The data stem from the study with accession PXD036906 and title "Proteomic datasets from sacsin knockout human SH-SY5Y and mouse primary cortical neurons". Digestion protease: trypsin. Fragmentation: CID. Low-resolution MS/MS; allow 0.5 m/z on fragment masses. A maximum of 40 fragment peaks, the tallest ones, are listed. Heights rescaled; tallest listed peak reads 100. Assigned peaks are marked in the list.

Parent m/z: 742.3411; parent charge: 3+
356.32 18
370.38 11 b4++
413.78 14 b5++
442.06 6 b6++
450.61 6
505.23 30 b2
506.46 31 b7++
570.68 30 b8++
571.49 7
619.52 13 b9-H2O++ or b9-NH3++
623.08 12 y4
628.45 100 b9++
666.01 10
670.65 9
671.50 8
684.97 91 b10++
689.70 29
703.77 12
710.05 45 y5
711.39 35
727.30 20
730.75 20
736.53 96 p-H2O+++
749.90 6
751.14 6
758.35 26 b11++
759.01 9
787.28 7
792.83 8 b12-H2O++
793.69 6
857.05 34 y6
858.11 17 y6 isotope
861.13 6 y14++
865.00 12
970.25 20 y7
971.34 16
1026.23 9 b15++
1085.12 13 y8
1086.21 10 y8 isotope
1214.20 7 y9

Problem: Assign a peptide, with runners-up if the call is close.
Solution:
- [TMT6plex]-FQPHSGQEDLFSC[Carbamidomethyl]C[Carbamidomethyl]QR, 99%

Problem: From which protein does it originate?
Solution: Major facilitator superfamily domain-containing protein 4A (Mfsd4a, Q6PDC8), residues 278 to 293.

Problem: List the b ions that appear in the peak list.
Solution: b2, b4, b5, b6, b7, b8, b9, b10, b11 and b15.